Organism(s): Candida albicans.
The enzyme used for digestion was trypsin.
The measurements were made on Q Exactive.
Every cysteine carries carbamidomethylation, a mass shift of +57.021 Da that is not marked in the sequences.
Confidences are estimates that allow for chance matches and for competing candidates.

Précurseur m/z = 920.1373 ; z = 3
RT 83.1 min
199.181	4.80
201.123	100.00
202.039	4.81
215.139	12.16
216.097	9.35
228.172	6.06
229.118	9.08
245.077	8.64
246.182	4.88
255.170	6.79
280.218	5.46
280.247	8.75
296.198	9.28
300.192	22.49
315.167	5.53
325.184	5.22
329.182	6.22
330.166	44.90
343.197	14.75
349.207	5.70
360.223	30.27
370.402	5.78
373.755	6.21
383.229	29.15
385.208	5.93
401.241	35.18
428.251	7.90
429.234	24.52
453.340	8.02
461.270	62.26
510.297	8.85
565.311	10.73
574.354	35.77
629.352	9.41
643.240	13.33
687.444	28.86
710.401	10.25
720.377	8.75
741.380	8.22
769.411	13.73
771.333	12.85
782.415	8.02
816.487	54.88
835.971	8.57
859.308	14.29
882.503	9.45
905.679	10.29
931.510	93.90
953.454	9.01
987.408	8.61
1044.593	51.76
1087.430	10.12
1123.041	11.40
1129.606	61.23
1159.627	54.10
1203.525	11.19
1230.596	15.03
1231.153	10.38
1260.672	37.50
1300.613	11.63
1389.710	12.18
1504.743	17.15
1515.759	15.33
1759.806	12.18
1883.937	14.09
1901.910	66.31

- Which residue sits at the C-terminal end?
  Residue: lysine (K).

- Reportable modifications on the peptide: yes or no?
  No, there is none to report.

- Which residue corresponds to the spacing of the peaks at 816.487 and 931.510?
  A difference of 115.023 is observed; it matches aspartate (D), residue mass 115.027.

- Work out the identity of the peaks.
  - 246.182: y2
- 360.223: y3
- 461.270: y4
- 574.354: y5
- 687.444: y6
- 816.487: y7
- 931.510: y8
- 1044.593: y9
- 1159.627: y10
- 1260.672: y11
- 1389.710: y12
- 1504.743: y13
- 1123.041: y19^2+
- 201.123: b2
- 300.192: b3
- 401.241: b4
- 629.352: b6
- 228.172: y2-H2O
- 343.197: y3-NH3
- 383.229: b4-H2O
- 710.401: b7-H2O
- 215.139: internal TL
- 216.097: internal TN
- 229.118: internal LD
- 245.077: internal DE
- 315.167: internal TNV
- 329.182: internal LTN
- 330.166: internal TLD
- 428.251: internal LTNV
- 429.234: internal VTLD
- 643.240: internal PWDDE

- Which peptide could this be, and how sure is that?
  {"SIVTLDVKPWDDETDLDELLTNVK": "99%"}